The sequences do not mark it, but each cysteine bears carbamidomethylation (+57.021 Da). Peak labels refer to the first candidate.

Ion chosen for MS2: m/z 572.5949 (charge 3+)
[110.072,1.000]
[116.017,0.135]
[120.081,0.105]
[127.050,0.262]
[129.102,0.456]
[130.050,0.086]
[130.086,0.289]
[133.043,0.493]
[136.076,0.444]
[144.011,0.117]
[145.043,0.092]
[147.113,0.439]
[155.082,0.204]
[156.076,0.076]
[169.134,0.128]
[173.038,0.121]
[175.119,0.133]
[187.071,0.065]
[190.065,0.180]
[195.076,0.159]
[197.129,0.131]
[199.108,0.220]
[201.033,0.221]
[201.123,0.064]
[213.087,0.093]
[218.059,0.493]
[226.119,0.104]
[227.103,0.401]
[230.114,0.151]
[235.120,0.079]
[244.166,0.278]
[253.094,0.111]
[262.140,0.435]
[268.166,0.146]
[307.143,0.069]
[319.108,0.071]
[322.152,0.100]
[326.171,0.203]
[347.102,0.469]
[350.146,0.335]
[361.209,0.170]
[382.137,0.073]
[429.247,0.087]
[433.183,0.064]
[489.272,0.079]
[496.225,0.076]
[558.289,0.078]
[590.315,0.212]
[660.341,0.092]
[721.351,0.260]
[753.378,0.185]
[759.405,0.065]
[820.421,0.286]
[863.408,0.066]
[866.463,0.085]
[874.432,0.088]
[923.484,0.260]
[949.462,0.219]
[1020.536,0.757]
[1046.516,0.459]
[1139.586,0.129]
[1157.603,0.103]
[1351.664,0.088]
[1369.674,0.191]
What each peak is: 110.072 [imm(H)]; 129.102 [y1-H2O]; 130.086 [y1-NH3]; 133.043 [a1]; 136.076 [imm(Y)]; 147.113 [y1]; 155.082 [int(PG)]; 187.071 [int(GE)]; 190.065 [a2]; 199.108 [int(EP-CO)]; 213.087 [int(PD)]; 218.059 [b2]; 227.103 [int(EP)]; 230.114 [int(TQ)]; 235.120 [int(HP)]; 253.094 [int(DH)]; 262.140 [y2]; 268.166 [int(PGL)]; 319.108 [a3]; 347.102 [b3]; 350.146 [int(PDH)]; 361.209 [y3]; 590.315 [y5]; 753.378 [y6]; 866.463 [y7]; 923.484 [y8]; 1020.536 [y9]; 1139.586 [y10-H2O]; 1157.603 [y10]; 1351.664 [y12-H2O]; 1369.674 [y12]
Assignment: CGEPDHPGLYTQVDK (confidence 99%)
Mods: only the fixed ones
Precursor mass error: +0.5 ppm
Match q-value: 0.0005
Measured neutral mass: 1714.763 Da
Residues whose order the peaks leave open: C1-G2, P4-D5, T11-Q12

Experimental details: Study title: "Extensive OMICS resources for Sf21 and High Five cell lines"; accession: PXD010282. Organisms in this study: Spodoptera frugiperda and Trichoplusia ni. The sample: strain: Sf21; material: cells; extract: tryptic peptides, high pH reversed-phase prefractionated; method: MaxQuant Andromeda peak list, HCD FTMS. The protease here was trypsin. Note that fragments of known charge are reported as if singly charged.